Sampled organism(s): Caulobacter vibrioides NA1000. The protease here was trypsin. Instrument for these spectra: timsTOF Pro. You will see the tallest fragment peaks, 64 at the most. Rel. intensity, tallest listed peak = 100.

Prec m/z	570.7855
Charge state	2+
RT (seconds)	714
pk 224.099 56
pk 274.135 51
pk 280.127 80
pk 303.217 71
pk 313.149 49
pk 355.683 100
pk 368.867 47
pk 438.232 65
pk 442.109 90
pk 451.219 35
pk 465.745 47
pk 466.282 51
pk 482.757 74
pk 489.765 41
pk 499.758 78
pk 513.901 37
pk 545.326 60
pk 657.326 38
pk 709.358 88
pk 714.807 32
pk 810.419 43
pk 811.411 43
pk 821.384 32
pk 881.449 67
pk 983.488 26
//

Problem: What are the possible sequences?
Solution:
1. GTTATGADYKR (0.99)

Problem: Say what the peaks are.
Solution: 303.217 [y2]; 313.149 [b4-18]; 466.282 [y3]; 810.419 [y7]; 881.449 [y8]

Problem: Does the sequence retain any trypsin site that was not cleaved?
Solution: 1 in total, after K10.